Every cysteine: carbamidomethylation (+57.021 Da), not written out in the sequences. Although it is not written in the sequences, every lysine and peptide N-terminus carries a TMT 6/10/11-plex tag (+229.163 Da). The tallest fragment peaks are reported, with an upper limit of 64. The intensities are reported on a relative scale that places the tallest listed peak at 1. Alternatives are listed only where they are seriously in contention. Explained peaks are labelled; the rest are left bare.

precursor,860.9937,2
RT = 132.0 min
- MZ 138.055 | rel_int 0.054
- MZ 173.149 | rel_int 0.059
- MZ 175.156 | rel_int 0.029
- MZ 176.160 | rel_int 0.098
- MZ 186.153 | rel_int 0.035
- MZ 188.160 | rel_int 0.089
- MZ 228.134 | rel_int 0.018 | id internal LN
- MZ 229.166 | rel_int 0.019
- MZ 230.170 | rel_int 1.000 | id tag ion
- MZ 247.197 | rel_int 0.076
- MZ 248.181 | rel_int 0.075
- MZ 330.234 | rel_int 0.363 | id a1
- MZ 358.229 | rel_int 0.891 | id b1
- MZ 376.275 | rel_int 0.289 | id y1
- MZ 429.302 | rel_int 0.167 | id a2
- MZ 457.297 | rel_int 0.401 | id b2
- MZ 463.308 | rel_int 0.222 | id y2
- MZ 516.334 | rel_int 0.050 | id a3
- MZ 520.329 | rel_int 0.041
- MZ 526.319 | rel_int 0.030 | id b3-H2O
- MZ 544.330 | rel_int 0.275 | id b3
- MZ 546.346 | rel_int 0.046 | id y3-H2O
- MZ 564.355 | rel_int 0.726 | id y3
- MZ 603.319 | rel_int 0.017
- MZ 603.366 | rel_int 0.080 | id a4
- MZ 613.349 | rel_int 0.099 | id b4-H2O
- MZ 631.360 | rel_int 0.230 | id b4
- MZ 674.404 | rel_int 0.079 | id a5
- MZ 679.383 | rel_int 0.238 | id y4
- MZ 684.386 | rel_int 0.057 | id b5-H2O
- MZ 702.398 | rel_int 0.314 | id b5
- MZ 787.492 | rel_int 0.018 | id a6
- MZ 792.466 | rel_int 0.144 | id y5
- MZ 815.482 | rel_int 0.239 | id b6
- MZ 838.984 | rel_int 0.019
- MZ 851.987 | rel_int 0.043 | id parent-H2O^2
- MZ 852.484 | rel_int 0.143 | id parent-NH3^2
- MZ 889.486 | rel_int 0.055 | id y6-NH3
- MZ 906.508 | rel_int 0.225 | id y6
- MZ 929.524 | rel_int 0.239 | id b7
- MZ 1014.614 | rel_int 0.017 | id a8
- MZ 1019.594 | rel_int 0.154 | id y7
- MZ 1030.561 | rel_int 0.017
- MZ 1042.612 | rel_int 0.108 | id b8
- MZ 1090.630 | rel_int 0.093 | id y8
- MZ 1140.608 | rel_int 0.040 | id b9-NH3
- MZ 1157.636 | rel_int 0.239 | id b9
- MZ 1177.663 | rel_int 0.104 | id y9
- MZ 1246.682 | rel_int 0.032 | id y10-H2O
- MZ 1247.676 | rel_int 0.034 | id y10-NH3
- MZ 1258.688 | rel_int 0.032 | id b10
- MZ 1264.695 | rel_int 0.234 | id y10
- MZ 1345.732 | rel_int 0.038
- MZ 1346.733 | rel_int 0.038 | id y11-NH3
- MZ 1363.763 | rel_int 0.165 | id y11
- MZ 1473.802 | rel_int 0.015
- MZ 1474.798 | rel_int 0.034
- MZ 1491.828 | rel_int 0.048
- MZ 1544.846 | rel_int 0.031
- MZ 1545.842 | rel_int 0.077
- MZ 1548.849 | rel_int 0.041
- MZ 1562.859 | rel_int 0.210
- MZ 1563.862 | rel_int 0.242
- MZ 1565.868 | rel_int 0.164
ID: QVSSALNLDTSK
Conf.: high, 99%
Modifications: only the fixed ones
Elemental formula: C68[13C]8H131N17[15N]2O25
Calculated monoisotopic mass: 1719.9773 Da
Matched intensity: 84%
Bond coverage: 11 of 11
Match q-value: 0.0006
Organism: Homo sapiens
Measured neutral mass: 1719.973 Da
Order not shown by the fragments: none

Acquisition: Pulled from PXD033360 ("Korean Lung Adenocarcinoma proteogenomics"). Taxonomy: Homo sapiens. Digestion of the proteins employed trypsin. Acquired on Q Exactive with HCD.